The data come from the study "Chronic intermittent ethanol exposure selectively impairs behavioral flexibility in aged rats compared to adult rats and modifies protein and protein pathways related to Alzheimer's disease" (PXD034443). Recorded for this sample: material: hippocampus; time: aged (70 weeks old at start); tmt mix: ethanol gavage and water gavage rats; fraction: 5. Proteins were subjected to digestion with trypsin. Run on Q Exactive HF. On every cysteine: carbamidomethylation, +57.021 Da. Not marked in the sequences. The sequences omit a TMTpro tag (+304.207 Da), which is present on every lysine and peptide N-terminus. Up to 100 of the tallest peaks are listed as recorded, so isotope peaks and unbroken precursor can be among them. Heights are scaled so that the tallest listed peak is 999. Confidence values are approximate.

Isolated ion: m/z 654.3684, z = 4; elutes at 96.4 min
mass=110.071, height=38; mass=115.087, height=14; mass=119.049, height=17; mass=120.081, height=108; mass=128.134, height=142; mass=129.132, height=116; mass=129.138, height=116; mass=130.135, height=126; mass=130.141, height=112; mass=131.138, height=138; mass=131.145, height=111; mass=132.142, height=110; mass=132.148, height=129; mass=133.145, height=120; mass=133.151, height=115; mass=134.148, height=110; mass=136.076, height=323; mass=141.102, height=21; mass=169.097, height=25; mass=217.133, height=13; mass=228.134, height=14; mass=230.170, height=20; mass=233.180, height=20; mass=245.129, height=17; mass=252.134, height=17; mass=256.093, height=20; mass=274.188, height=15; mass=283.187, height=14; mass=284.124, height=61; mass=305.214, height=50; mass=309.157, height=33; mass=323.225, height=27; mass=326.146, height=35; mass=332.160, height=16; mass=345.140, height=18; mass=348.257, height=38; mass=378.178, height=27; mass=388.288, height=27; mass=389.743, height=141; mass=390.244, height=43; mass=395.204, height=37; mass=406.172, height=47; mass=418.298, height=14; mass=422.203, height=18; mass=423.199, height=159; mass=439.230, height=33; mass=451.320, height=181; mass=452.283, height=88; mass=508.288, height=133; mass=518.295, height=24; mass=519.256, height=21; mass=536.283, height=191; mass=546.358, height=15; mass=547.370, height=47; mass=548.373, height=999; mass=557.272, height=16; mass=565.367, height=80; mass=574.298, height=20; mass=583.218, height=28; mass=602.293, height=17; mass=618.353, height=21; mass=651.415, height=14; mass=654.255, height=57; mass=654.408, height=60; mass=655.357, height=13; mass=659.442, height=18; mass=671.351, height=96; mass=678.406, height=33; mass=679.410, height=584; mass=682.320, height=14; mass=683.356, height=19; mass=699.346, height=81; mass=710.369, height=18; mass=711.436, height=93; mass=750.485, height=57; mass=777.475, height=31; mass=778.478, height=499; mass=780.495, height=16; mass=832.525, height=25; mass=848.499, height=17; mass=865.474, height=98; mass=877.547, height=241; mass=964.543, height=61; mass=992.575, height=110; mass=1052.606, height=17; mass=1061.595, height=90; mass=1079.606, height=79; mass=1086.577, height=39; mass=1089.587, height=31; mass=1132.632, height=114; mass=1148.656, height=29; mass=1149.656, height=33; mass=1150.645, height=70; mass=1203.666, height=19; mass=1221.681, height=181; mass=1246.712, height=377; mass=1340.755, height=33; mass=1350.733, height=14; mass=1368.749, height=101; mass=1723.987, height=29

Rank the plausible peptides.
#1 FLNVVDSAAFPPGGNLYPK: confident, 99%

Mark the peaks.
y2 = 548.373 | b3 = 679.410 | b4 = 778.478 | y9 = 1246.712 | Y immonium = 136.076 | b5 = 877.547 | int(PPGGNL) = 536.283 | y1 = 451.320 | b9 = 1221.681 | int(PPGGN) = 423.199 | reporter = 128.134 | reporter = 131.138 | reporter = 132.148 | reporter = 130.135 | reporter = 133.145 | reporter = 129.138 | reporter = 129.132 | reporter = 133.151 | b8-H2O = 1132.632 | reporter = 130.141 | reporter = 131.145 | reporter = 132.142 | reporter = 134.148 | b6 = 992.575 | F immonium = 120.081 | b10 = 1368.749 | y3 = 711.436 | b7-H2O = 1061.595 | b1 = 452.283 | b2 = 565.367 | b7 = 1079.606 | b8 = 1150.645 | a4 = 750.485 | intact tag = 305.214 | int(PGGN) = 326.146 | y8 = 1149.656 | int(PGGNL) = 439.230 | a10 = 1340.755 | int(PPGG) = 309.157 | y7-NH3++ = 518.295 | b9-H2O = 1203.666 | int(DSAA) = 345.140 | int(PPG) = 252.134 | int(FP) = 245.129 | y7 = 1052.606 | int(PGGNLY) = 602.293 | int(LN) = 228.134 | a3 = 651.415 | b10-H2O = 1350.733 | int(FP-CO) = 217.133

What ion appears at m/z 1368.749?
The identity of the m/z 1368.749 peak is b10: the first 10 residues (FLNVVDSAAF), charge 1+.